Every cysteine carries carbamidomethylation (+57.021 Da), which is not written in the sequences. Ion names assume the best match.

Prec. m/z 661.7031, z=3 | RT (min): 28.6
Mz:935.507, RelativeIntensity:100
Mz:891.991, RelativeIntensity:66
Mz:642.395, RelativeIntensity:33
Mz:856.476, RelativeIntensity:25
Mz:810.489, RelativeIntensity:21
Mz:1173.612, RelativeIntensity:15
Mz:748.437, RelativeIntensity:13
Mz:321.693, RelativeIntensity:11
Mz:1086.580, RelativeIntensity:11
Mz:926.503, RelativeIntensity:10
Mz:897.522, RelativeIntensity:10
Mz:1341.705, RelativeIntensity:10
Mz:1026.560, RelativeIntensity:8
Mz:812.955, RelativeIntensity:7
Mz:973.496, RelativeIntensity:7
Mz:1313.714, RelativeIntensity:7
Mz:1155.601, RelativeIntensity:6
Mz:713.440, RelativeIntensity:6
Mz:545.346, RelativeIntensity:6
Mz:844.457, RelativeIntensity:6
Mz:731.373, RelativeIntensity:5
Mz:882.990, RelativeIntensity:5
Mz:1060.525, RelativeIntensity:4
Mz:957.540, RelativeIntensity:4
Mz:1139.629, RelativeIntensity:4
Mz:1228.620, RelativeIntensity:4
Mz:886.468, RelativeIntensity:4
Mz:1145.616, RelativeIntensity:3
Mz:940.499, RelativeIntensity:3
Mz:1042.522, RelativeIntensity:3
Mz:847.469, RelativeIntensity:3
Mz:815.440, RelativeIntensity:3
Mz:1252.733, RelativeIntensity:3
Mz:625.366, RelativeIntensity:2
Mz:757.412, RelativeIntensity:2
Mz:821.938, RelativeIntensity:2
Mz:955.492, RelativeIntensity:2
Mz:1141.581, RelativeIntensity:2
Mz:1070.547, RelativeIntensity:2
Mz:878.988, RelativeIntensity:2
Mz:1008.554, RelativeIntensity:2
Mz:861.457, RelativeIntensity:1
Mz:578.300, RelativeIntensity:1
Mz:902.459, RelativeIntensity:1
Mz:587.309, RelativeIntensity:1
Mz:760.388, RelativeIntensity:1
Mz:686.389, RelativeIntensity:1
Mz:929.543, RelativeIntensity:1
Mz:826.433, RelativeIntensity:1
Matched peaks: 545.346 (y5), 642.395 (y6), 713.440 (y7), 810.489 (y8), 897.522 (y9), 1026.560 (y10), 1139.629 (y11), 1252.733 (y12), 748.437 (y14++), 812.955 (y15++), 856.476 (y16++), 891.991 (y17++), 935.507 (y18++), 731.373 (b7), 844.457 (b8), 957.540 (b9), 1086.580 (b10), 1173.612 (b11), 587.309 (b11++), 1341.705 (b13), 625.366 (y6-NH3), 1008.554 (y10-H2O), 847.469 (y16-H2O++), 882.990 (y17-H2O++), 926.503 (y18-H2O++), 826.433 (b8-H2O), 940.499 (b9-NH3), 1155.601 (b11-H2O), 578.300 (b11-H2O++), 929.543 (a9), 1145.616 (a11), 1313.714 (a13)
Putative peptide: ISASESRLIESPAPGIISR
Match probability: 99%
Modifications: none; Monoisotopic mass: 1982.0797 Da; Intensity explained: 89%; Bonds covered: 13 of 18; Protein match: ATP synthase subunit alpha, chloroplastic (atpA, P56757); Location: 122-140

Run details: Species: Arabidopsis thaliana. Sample conditions: material: rosette leaf, StrepTactin affinity eluate. The proteins were cleaved with trypsin. The experiment used Q Exactive as its mass spectrometer.